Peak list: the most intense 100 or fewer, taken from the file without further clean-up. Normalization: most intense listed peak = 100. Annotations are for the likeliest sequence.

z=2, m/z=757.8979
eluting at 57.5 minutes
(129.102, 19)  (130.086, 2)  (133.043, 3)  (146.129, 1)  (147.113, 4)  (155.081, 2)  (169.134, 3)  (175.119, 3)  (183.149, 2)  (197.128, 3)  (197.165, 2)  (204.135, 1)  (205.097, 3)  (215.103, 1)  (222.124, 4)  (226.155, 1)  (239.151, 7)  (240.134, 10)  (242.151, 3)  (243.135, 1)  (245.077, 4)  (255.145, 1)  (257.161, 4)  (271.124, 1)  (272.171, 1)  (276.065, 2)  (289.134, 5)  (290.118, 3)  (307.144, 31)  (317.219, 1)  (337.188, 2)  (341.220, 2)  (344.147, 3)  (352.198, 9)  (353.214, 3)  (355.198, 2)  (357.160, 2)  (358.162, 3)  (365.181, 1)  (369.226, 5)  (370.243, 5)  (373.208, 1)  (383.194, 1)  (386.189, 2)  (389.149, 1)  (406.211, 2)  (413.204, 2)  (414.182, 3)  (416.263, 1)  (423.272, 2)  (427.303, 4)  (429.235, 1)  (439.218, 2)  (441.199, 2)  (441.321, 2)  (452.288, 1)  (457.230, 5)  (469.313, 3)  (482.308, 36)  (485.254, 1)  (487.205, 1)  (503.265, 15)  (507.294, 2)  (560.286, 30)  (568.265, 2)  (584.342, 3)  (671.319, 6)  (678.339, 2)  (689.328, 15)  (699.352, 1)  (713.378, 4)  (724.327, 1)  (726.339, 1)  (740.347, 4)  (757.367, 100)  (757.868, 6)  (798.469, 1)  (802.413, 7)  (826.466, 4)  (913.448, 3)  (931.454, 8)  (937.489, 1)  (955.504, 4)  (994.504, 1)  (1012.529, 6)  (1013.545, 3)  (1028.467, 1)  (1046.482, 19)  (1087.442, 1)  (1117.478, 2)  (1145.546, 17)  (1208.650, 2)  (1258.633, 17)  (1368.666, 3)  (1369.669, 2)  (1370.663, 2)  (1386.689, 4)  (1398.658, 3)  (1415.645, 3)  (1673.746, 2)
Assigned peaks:
y1-H2O	129.102
y1-NH3	130.086
imm(C(cam))	133.043
y1	147.113
int GP	155.081
int PV-CO	169.134
int PV	197.128
int VD	215.103
b2-H2O	239.151
b2-NH3	240.134
int QL	242.151
int EI	243.135
int DE	245.077
b2	257.161
y2-H2O	289.134
y2-NH3	290.118
y2	307.144
int QLV	341.220
int VDE	344.147
b3-NH3	353.214
int PVC[+57.0215]	357.160
int DEI	358.162
b3	370.243
int EGPV	383.194
y3	406.211
int GPVC[+57.0215]	414.182
a4	441.321
b4-NH3	452.288
y8-H2O++	457.230
b4	469.313
y4-H2O	485.254
int DEIE	487.205
y4	503.265
y5	560.286
b5	584.342
y6-H2O	671.319
y6	689.328
b6	713.378
a7	798.469
y7	802.413
b7	826.466
y8-H2O	913.448
y8	931.454
b8-H2O	937.489
b8	955.504
b9	1012.529
y9-H2O	1028.467
y9	1046.482
y10	1145.546
b11	1208.650
y11	1258.633
b12	1368.666
b12 isotope	1369.669
b12 2nd isotope	1370.663
y12	1386.689
Interpretation: KQLVDEIEGPVC[+57.0215]K - 99%
Mods: carbamidomethylation on C12
Calculated mass: 1513.7810 Da
Precursor mass error: +0.1 ppm
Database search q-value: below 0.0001
Stretches of unproven order: none

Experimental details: Experimental condition: organism: Cuerna striata; material: spermatostyles (pooled from several males); extract: SDS-PAGE gel slice, in-gel tryptic digest; fraction: gel slice 3. The protein sample was treated with trypsin for digestion. Instrument for these spectra: Orbitrap Fusion Lumos.